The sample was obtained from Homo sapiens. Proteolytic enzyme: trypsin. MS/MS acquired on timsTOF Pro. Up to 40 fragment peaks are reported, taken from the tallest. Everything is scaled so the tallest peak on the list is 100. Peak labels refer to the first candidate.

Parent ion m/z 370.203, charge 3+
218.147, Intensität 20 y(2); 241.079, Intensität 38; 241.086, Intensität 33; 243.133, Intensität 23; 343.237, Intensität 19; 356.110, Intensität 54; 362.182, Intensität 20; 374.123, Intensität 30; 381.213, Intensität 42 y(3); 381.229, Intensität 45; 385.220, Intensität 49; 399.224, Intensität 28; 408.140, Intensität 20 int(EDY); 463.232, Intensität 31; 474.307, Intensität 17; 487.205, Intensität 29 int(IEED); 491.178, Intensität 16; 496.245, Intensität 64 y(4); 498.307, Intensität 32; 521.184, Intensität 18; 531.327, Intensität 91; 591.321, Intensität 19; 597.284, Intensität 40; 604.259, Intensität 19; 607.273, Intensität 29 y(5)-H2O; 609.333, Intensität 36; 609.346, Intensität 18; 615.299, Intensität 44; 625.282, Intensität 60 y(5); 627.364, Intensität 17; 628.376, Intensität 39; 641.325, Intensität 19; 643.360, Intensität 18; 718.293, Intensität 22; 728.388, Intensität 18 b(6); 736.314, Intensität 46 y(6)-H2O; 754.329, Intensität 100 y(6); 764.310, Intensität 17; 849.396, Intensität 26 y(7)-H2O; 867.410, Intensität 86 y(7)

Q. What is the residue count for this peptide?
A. 9 residues in total.

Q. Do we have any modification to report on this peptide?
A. Modifications to report: none.

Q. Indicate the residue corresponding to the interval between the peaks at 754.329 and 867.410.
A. The residue mass of leucine or isoleucine (L/I) is 113.084, which matches the gap of 113.081.

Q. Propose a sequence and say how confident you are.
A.
1. IKIEEDYAK, probability 99%

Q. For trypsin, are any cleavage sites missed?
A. 1 found, after K2.

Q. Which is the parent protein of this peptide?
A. Growth arrest-specific protein 7 (GAS7, O60861), residues 245 to 253.

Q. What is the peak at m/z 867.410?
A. m/z: 867.410 | Ion: y(7) | Description: the last 7 residues (IEEDYAK), charge 1+